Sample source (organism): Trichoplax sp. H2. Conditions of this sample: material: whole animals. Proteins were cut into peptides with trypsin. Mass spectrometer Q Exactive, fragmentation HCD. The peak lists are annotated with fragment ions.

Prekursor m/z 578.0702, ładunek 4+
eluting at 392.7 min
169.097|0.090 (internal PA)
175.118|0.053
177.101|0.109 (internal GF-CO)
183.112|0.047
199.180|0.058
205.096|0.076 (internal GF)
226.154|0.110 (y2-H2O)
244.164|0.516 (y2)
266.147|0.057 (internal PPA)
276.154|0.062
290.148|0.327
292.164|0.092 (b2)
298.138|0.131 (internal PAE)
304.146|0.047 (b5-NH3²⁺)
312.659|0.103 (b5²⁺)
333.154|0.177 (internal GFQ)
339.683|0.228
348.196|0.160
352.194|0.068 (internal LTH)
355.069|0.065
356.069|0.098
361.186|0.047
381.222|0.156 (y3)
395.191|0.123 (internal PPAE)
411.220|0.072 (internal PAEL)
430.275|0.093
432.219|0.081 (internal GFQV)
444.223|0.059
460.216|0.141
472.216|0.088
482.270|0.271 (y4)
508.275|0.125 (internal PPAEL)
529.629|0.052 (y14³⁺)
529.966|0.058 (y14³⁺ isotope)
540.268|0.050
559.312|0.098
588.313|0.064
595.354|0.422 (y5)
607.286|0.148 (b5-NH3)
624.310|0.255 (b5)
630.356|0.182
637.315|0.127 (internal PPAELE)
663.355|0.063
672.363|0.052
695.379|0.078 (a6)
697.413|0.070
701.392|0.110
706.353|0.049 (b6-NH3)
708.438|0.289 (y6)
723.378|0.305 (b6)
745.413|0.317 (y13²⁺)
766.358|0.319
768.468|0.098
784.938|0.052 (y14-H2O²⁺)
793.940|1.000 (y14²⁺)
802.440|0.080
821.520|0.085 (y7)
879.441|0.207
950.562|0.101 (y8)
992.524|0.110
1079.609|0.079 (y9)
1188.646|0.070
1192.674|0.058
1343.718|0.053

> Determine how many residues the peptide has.
Residues: 20.

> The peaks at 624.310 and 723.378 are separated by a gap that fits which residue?
Spacing 99.068 -> valine (V), residue mass 99.068.

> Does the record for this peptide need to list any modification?
Negative.

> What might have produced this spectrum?
- YKGFQVPPAELEELLLTHPK (high, 99%)

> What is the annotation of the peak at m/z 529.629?
m/z 529.629 is assigned as y14³⁺, that is, the last 14 residues (PPAELEELLLTHPK), charge 3+.

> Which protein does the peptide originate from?
Luciferin 4-monooxygenase (TRIADDRAFT_56201, B3RXG6, Trichoplax adhaerens), residues 448 to 467 (not unique: other genes encoding it, 1).